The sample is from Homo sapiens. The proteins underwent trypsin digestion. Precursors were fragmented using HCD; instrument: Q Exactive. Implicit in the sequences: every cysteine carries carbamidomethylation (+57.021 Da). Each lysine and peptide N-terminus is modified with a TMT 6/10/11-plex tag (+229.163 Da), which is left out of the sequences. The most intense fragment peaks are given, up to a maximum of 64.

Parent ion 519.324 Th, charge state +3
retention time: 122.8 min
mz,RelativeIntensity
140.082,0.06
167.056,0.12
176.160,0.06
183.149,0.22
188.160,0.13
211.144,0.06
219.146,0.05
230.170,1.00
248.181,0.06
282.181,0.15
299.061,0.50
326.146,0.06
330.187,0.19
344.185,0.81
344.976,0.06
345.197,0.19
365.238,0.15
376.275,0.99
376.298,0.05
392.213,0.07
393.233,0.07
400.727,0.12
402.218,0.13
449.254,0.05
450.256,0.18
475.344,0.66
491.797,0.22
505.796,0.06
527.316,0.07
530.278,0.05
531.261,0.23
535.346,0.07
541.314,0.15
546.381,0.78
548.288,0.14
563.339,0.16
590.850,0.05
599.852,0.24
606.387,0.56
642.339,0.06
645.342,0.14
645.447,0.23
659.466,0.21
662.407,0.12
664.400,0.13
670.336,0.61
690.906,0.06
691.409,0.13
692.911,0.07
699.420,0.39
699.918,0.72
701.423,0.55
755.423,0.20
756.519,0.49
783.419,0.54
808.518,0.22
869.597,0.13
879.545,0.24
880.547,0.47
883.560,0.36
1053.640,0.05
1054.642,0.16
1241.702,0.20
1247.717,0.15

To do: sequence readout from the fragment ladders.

The neutral mass is 1554.950 Da for the 3+ precursor at m/z 519.324.

With water plus a proton (19.018) as the starting point, the y ladder from the C-terminus reads:
y1 376.275: +357.257 = K(+229.16)
y2 475.344: +99.069 = V
y3 546.381: +71.037 = A
y4 659.466: +113.085 = L/I
y5 756.519: +97.053 = P
y6 869.597: +113.078 = L/I
From the last y ion up to MH+: 686.36 = a gap, not read here

b series, N-terminal residue first, counted from a proton (1.007):
b1 345.197: +344.190 = D with the terminal +229.16
b2 402.218: +57.021 = G
b3 531.261: +129.043 = E

From b 531.261, y 869.597 and the neutral mass: 156.11 = R

DGERLPLAVK matches; calculated mass 1554.950 Da. Note that the steps do not separate L from I.

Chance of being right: 99%
Ion assignments: 183.15 int LP-CO, 211.14 int LP, 230.17 whole tag, 282.18 int PLA, 344.19 b4++, 345.20 b1, 376.28 y1, 392.21 b5-NH3++, 400.73 b5++, 402.22 b2, 449.25 b6++, 475.34 y2, 505.80 b7++, 531.26 b3, 541.31 b8++, 546.38 y3, 590.85 b9++, 606.39 y9++, 659.47 y4, 670.34 b4-NH3, 756.52 y5, 783.42 b5-NH3, 869.60 y6